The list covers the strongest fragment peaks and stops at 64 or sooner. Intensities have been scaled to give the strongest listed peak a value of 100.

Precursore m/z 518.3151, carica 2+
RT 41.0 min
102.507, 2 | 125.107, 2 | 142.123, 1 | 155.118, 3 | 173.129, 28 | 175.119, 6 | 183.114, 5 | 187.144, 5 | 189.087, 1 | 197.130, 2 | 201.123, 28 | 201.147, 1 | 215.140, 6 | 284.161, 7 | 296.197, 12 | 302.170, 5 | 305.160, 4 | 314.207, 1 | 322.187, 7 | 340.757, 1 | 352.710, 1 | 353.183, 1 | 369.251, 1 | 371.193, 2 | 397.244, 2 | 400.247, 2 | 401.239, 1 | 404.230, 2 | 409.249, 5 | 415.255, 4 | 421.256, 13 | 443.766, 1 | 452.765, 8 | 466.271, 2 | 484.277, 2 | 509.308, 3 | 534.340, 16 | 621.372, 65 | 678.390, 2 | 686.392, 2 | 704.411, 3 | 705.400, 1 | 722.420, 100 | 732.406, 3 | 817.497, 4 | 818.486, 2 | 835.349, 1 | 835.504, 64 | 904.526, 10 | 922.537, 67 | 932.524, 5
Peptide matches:
* LSLTSLVFR	confident
Modifications: none
Elemental formula: C48H82N12O13
Error: +3.1 ppm
Explained intensity: 93%
Cleavages seen: 8 of 8
Organism: Cellulophaga lytica
Precursor neutral mass: 1034.616 Da
Order not fixed by the main ion series: none
Peaks accounted for:
173.129 → a2
175.119 → y1
183.114 → b2-H2O
187.144 → internal LT-CO
189.087 → internal TS
197.130 → internal LT-H2O
201.123 → b2
215.140 → internal LT
284.161 → internal SLT-H2O
296.197 → b3-H2O
302.170 → internal SLT
305.160 → y2-NH3
314.207 → b3
322.187 → y2
352.710 → y6-H2O++
397.244 → b4-H2O
401.239 → internal TSLV
404.230 → y3-NH3
409.249 → y7-H2O++
415.255 → b4
421.256 → y3
452.765 → y8-H2O++
484.277 → b5-H2O
509.308 → parent-H2O++
534.340 → y4
621.372 → y5
704.411 → y6-H2O
705.400 → y6-NH3
722.420 → y6
817.497 → y7-H2O
835.504 → y7
904.526 → y8-H2O
922.537 → y8

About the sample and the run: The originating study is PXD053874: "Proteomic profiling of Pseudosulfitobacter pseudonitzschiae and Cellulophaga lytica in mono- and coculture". Species listed for the study: Cellulophaga lytica and Pseudosulfitobacter pseudonitzschiae. Recorded for this sample: material: cells from agar colonies; medium: RMAR agar (1.2% agar). Digestion protease: trypsin. Setup: Orbitrap Exploris 480, HCD.